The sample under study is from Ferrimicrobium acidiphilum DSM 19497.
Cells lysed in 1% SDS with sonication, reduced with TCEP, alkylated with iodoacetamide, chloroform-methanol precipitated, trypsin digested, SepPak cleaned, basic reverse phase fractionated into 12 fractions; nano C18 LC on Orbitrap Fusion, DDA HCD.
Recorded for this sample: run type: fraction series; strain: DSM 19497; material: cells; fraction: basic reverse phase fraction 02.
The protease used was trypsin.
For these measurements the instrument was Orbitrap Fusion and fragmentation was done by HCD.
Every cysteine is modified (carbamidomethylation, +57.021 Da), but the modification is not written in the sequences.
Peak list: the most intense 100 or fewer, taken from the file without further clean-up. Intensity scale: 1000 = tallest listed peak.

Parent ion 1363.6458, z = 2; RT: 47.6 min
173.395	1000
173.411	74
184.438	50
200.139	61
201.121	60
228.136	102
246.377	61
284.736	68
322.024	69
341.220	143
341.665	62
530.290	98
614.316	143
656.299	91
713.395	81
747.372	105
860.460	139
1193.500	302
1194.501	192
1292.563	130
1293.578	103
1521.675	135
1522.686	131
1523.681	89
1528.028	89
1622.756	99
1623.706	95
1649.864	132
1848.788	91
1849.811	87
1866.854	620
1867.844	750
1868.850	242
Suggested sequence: NLLSADVFPFTTQVGTTYDSGDYSK
Match confidence: 0.90
Modified residues: none
Chemical formula: C122H180N28O43
Monoisotopic mass: 2725.2759 Da
Cleavages seen: 10 of 24
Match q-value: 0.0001
Organism: Ferrimicrobium acidiphilum
Neutral mass: 2725.277 Da
Interpreted peaks: 656.299 is y6; 1193.500 is y11; 1292.563 is y12 +V; 1521.675 is y14 +TQ; 1622.756 is y15 +T; 1866.854 is y17 +PF; 228.136 is b2 +NL; 341.220 is b3 +L; 614.316 is b6 +SAD; 713.395 is b7 +V; 860.460 is b8 +F; 200.139 is a2; 1194.501 is y11 isotope; 1293.578 is y12 isotope; 1522.686 is y14 isotope; 1523.681 is y14 2nd isotope; 1867.844 is y17 isotope; 1868.850 is y17 2nd isotope